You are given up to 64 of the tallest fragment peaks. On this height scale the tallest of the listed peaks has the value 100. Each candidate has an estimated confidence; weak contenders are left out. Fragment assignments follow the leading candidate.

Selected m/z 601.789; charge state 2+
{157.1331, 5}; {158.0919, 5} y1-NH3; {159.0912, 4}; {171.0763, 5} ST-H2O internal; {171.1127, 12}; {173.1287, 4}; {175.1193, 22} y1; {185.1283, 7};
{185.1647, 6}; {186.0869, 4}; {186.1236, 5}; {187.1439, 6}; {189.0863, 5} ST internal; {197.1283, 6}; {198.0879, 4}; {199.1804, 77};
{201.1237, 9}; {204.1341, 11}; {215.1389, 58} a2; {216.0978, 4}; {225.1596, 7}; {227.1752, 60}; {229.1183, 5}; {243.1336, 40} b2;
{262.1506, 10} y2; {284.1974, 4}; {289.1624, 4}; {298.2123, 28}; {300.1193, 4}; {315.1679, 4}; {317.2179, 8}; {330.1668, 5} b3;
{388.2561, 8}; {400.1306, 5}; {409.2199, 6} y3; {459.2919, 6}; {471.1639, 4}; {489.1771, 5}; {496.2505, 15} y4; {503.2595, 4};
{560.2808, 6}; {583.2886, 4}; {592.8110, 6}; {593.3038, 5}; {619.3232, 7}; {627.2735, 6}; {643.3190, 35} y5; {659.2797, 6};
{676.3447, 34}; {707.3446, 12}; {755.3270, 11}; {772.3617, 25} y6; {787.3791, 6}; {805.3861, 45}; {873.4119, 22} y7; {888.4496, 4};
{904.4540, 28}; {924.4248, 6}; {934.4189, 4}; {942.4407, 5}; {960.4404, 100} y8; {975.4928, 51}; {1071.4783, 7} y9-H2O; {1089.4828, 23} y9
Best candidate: LESTEFSFSR
Reliability: 0.99
Modifications: none
Monoisotopic mass: 1201.5615 Da
Matched intensity: 40%
Stretches of unproven order: none

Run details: Sample: Nicotiana benthamiana. Sample conditions: material: leaf; treatment: biotin labelling; time: 30 min; extract: streptavidin enrichment of biotinylated proteins. Digestion: trypsin. Fragmentation by HCD; spectra measured on Q Exactive.